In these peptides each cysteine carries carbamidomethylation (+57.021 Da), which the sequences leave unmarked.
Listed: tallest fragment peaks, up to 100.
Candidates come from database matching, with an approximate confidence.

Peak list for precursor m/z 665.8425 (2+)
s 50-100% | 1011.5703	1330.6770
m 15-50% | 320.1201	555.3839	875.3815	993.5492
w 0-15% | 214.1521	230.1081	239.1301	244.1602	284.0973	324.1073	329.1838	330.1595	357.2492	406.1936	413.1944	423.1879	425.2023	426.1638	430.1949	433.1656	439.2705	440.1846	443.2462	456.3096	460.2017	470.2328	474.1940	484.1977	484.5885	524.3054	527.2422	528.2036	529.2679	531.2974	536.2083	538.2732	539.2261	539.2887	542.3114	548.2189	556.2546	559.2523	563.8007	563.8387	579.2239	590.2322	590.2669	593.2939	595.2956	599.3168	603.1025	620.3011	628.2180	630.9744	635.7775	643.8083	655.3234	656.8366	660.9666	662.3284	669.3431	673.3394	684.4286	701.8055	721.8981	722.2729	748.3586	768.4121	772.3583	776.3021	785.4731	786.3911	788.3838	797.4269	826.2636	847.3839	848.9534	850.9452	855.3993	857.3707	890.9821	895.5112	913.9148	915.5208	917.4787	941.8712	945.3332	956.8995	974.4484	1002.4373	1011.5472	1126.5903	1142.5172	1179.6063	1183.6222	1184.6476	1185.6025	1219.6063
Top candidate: FGDPETEVVLPK
Conf.: 0.99
Modified residues: none
Molecular formula: C61H95N13O20
Error: -8.4 ppm
Explained intensity: 50%
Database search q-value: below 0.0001
Measured neutral mass: 1329.670 Da
Marked peaks:
| m/z | ion |
|---|---|
| 357.2492 | y3 |
| 456.3096 | y4 |
| 555.3839 | y5 |
| 684.4286 | y6 |
| 785.4731 | y7 |
| 1011.5703 | y9 |
| 1126.5903 | y10 |
| 563.8007 | y10^2 |
| 1183.6222 | y11 |
| 320.1201 | b3 |
| 776.3021 | b7 |
| 875.3815 | b8 |
| 974.4484 | b9 |
| 993.5492 | y9-H2O |
| 528.2036 | b5-H2O |
| 857.3707 | b8-H2O |
| 847.3839 | a8 |
| 656.8366 | parent-H2O^2 |
| 1330.6770 | parent |
| 556.2546 | internal PETEV |
| 655.3234 | internal PETEVV |

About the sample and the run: Protease: trypsin.